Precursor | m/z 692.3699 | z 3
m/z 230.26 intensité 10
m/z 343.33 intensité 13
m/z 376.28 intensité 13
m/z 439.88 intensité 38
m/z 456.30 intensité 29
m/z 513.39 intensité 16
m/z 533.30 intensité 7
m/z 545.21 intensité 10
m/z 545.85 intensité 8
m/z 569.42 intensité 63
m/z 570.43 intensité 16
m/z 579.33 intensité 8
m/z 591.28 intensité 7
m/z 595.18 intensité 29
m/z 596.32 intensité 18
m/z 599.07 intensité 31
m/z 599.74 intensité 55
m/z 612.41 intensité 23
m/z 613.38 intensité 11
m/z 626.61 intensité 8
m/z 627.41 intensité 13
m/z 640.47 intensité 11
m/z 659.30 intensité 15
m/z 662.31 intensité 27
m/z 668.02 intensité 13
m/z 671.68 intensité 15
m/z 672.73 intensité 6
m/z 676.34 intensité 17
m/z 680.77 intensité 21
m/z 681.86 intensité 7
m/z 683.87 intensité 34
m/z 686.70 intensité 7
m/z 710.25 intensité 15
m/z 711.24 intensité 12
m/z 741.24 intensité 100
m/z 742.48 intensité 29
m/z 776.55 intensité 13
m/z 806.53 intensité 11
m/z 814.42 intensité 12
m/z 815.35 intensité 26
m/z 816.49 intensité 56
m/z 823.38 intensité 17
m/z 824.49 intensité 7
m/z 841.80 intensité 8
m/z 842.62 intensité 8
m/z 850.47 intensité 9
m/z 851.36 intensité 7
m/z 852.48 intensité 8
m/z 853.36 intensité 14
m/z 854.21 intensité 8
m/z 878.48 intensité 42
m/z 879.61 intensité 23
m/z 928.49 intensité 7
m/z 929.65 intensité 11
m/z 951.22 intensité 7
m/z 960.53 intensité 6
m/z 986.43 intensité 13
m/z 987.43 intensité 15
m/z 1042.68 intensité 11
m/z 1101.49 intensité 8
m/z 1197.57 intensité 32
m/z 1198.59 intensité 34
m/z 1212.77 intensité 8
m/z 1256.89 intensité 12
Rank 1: (tmt)-AIVVEHPNYIDC(cam)FLR
Estimated confidence: 99%
PTMs: a TMT 6/10/11-plex tag on the N-terminus and carbamidomethylation on C12; Precursor error: +0.3 ppm; Intensity explained: 42%; Bond coverage: 9 of 14; Observed mass: 2074.088 Da; Residues whose order the peaks leave open: A1-V3, P7-N8, C12-L14
Explained peaks: 439.88 b6^2+; 513.39 b3; 545.21 b8^2+; 595.18 y4; 599.74 y9^2+; 612.41 b4; 613.38 b4 iso1; 668.02 y10^2+; 683.87 b10^2+; 710.25 y5; 741.24 b11^2+; 823.38 y6; 824.49 y6 iso1; 850.47 a6; 878.48 b6; 879.61 b6 iso1; 951.22 b14^2+; 986.43 y7; 1197.57 y9

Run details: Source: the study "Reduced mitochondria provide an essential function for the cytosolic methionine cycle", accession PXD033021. Organism of origin: Paratrimastix pyriformis. Recorded for this sample: material: cells; tmt channels: differential centrifugation subcellular fractions (LOPIT). Digestion: trypsin. Measured on Orbitrap Fusion (CID). MS2 resolution: low (0.5 m/z tolerance).